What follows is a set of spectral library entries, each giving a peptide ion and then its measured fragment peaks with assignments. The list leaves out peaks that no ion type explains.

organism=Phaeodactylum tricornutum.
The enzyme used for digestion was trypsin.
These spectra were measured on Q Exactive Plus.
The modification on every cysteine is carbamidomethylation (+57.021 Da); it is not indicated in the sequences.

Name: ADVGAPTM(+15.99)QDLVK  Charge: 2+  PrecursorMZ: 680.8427
MZ:101.071 I:210 annotation:imm(Q) | MZ:129.102 I:467 annotation:y1-H2O | MZ:130.086 I:191 annotation:y1-NH3 | MZ:147.112 I:362 annotation:y1 | MZ:159.076 I:129 annotation:a2 | MZ:187.071 I:331 annotation:b2
MZ:228.133 I:217 annotation:internal VGA | MZ:246.180 I:90 annotation:y2 | MZ:258.143 I:94 annotation:a3 | MZ:268.128 I:69 annotation:b3-H2O | MZ:272.123 I:279 annotation:internal DVG | MZ:286.138 I:95 annotation:b3
MZ:315.165 I:114 annotation:a4 | MZ:325.148 I:123 annotation:b4-H2O | MZ:328.130 I:66 annotation:internal PTM(+15.99)-H2O | MZ:343.160 I:486 annotation:b4 | MZ:346.142 I:110 annotation:internal PTM(+15.99) | MZ:359.263 I:90 annotation:y3
MZ:386.202 I:252 annotation:a5 | MZ:396.185 I:70 annotation:b5-H2O | MZ:414.197 I:211 annotation:b5 | MZ:442.246 I:150 annotation:y8-CH4SO 2+ | MZ:465.239 I:68 annotation:y8-H2O 2+ | MZ:474.246 I:787 annotation:y8 2+
MZ:509.763 I:71 annotation:y9 2+ | MZ:589.224 I:316 annotation:internal PTM(+15.99)QD | MZ:685.389 I:85 annotation:y6-CH4SO | MZ:702.309 I:166 annotation:internal PTM(+15.99)QDL | MZ:749.385 I:133 annotation:y6 | MZ:786.432 I:89 annotation:y7-CH4SO
MZ:850.430 I:172 annotation:y7 | MZ:883.484 I:870 annotation:y8-CH4SO | MZ:947.483 I:999 annotation:y8 | MZ:954.522 I:92 annotation:y9-CH4SO | MZ:1011.542 I:263 annotation:y10-CH4SO | MZ:1018.511 I:82 annotation:y9
MZ:1075.543 I:267 annotation:y10
Estimated probability: 99%

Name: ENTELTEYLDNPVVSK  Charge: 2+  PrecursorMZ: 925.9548
MZ:129.102 I:291 annotation:y1-H2O | MZ:130.086 I:124 annotation:y1-NH3 | MZ:136.075 I:141 annotation:imm(Y) | MZ:147.112 I:200 annotation:y1 | MZ:169.133 I:130 annotation:internal PV-CO | MZ:197.128 I:286 annotation:internal PV
MZ:203.101 I:130 annotation:internal TE-CO | MZ:212.102 I:78 annotation:internal NP | MZ:213.085 I:240 annotation:internal TE-H2O | MZ:215.138 I:153 annotation:internal LT | MZ:216.097 I:280 annotation:a2 | MZ:216.132 I:130 annotation:y2-H2O
MZ:226.081 I:408 annotation:b2-H2O | MZ:227.065 I:73 annotation:b2-NH3 | MZ:231.096 I:481 annotation:internal TE | MZ:234.144 I:792 annotation:y2 | MZ:243.133 I:81 annotation:internal EL | MZ:244.092 I:461 annotation:b2
MZ:296.196 I:114 annotation:internal PVV | MZ:311.171 I:145 annotation:internal NPV | MZ:326.169 I:227 annotation:internal TEL-H2O | MZ:327.128 I:815 annotation:b3-H2O | MZ:328.108 I:95 annotation:b3-NH3 | MZ:333.212 I:470 annotation:y3
MZ:343.161 I:59 annotation:internal LDN | MZ:344.180 I:209 annotation:internal TEL | MZ:345.139 I:355 annotation:b3 | MZ:383.227 I:60 annotation:internal PVVS | MZ:394.161 I:114 annotation:internal TEY | MZ:410.238 I:108 annotation:internal NPVV
MZ:426.196 I:148 annotation:internal DNPV | MZ:432.279 I:63 annotation:y4 | MZ:440.212 I:90 annotation:internal LDNP | MZ:446.185 I:73 annotation:a4 | MZ:456.170 I:520 annotation:b4-H2O | MZ:458.220 I:63 annotation:internal NTEL
MZ:474.179 I:253 annotation:b4 | MZ:506.221 I:103 annotation:internal YLDN | MZ:507.239 I:62 annotation:internal LTEY | MZ:529.332 I:999 annotation:y5 | MZ:559.267 I:74 annotation:a5 | MZ:569.253 I:165 annotation:b5-H2O
MZ:570.244 I:85 annotation:b5-NH3 | MZ:587.264 I:111 annotation:b5 | MZ:626.350 I:71 annotation:y6-NH3 | MZ:643.375 I:532 annotation:y6 | MZ:670.299 I:170 annotation:b6-H2O | MZ:758.401 I:494 annotation:y7
MZ:799.344 I:91 annotation:b7-H2O | MZ:871.485 I:579 annotation:y8 | MZ:1017.517 I:67 annotation:y9-NH3 | MZ:1034.549 I:695 annotation:y9 | MZ:1145.581 I:95 annotation:y10-H2O | MZ:1163.592 I:479 annotation:y10
MZ:1247.610 I:60 annotation:y11-NH3 | MZ:1264.640 I:944 annotation:y11 | MZ:1377.717 I:393 annotation:y12 | MZ:1506.756 I:101 annotation:y13
Estimated probability: 99%